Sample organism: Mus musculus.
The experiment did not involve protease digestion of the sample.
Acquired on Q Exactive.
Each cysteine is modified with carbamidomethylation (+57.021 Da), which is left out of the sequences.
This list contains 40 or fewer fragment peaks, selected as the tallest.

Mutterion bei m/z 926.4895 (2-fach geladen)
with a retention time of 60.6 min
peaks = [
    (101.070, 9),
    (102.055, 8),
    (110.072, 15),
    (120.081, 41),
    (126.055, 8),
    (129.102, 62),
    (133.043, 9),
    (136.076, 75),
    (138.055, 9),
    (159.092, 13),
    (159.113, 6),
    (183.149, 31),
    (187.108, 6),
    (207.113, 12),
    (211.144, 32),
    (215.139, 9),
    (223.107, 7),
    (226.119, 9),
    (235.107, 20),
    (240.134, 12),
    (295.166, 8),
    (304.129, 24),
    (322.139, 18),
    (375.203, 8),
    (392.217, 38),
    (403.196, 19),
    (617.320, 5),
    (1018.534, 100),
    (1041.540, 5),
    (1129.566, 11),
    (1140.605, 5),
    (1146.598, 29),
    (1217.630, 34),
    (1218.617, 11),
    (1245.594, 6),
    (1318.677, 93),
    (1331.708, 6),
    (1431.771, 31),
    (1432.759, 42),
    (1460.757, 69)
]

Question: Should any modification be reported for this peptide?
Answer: No reportable modification.

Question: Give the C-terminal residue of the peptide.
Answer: Tyrosine, symbol Y.

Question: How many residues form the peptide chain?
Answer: 16 residues.

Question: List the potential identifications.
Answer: YASVLTAQPRLMEPIY, 0.99

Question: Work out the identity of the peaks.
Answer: y8 1018.534, y11 1318.677, imm(Y) 136.076, b13 1460.757, a13 1432.759, y3 392.217, y10 1217.630, int PI 211.144, int PI-CO 183.149, y12 1431.771, y9 1146.598, b3-H2O 304.129, b2 235.107, b4-H2O 403.196, b3 322.139, a2 207.113, y9-NH3 1129.566, int LT 215.139, int QP 226.119, imm(Q) 101.070, y2 295.166, imm(E) 102.055, int SV-CO 159.113, int SV 187.108, b12 1331.708

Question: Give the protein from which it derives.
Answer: Elongation factor 2 (Eef2, P58252), residues 730 to 745.

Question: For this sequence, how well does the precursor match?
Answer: The deviation from the calculated m/z of 926.4873 is +2.4 ppm.